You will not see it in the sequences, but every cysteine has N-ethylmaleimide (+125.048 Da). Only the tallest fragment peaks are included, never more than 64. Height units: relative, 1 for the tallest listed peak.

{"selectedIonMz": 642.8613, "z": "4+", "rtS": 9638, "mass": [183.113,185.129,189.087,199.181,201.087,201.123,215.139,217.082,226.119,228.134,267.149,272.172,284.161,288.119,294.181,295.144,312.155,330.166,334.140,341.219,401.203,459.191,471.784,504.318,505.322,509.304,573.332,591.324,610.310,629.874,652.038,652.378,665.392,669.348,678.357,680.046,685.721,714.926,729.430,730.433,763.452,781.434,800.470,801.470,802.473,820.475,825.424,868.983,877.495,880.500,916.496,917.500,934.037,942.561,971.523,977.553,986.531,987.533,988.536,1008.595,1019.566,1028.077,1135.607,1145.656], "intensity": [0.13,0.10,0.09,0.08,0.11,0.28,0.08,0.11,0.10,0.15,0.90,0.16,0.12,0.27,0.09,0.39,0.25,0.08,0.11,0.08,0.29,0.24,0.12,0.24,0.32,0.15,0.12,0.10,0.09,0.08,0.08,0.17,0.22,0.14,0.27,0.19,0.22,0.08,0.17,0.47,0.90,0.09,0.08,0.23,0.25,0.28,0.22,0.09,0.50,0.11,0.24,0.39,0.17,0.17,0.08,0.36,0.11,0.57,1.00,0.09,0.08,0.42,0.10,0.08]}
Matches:
  LSEAITSLNNPVALHKVEHILNR, very strong, 99%
Mods: none
Elemental formula: C113H190N34O34
Calculated mass: 2567.4184 Da
Mass error: -0.9 ppm
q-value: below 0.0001
Protein: HECT-type E3 ubiquitin transferase (HUWE1, X2JF73)
Precursor neutral mass: 2567.416 Da
Order taken from the database: L1-S2, E18-R23
Annotation:
b2-H2O 183.113
b2 201.123
internal SEA 288.119
b3-H2O 312.155
b3 330.166
internal ILN 341.219
b4 401.203
y13³⁺ 509.304
y9²⁺ 573.332
y10²⁺ 629.874
y17³⁺ 652.038
y17³⁺ iso1 652.378
y11²⁺ 665.392
y18³⁺ 685.721
y12²⁺ 714.926
y13²⁺ 763.452
y6 781.434
y14²⁺ 820.475
y15-NH3²⁺ 868.983
y15²⁺ 877.495
y7 880.500
y16²⁺ 934.037
y17²⁺ 977.553
y8 1008.595
y18-NH3²⁺ 1019.566
y18²⁺ 1028.077
y9 1145.656

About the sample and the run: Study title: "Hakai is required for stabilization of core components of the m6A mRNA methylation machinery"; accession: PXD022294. The sample under study is from Drosophila melanogaster. Conditions of this sample: strain: S2R+; material: cells; genotype: control knockdown (lacZ dsRNA). Proteolytic enzyme: trypsin. The spectra come from Q Exactive Plus, and fragmentation was by HCD.